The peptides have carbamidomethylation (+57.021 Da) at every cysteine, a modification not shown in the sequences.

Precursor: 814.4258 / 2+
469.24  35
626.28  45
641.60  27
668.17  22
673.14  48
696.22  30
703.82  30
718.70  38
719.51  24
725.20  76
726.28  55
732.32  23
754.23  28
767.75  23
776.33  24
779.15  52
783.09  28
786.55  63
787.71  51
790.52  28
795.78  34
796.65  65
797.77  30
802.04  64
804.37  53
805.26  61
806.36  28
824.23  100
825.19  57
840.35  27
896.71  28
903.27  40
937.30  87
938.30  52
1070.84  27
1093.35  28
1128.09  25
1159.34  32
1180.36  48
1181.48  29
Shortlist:
1. FGDGASGVIVGAQPQPK [99%]
Mods: none
Formula: C72H114N20O23
Calculated monoisotopic mass: 1626.8366 Da
Precursor error: +0.3 ppm
Backbone bonds with an ion: 8 of 16
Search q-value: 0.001
Protein's organism: Ceratopteris richardii
Observed mass: 1626.837 Da
Cleavage: one end was not made by the enzyme
Residues the ladder does not order: F1-G4, G7-V8, A12-Q13, P14-K17
What each peak is: 469.24 y4+ or y9++, 626.28 y13++, 668.17 y6+, 673.14 b8-H2O+, 725.20 y7+, 805.26 precursor-H2O++, 824.23 y8+, 825.19 y8+ 13C, 903.27 b10+, 937.30 y9+, 938.30 y9+ 13C, 1093.35 y11+, 1159.34 b13+, 1180.36 y12+, 1181.48 y12+ 13C

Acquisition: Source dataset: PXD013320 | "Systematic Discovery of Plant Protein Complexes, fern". The sample originates from Ceratopteris richardii. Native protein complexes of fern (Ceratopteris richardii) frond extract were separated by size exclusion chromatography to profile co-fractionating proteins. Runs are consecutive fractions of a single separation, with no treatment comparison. Experimental condition: run type: fraction series; material: frond extract; extract: native extract, size exclusion chromatography. Digestion was done with trypsin. Instrument | Orbitrap Fusion. Fragments were measured at unit resolution, so match them within 0.5 m/z.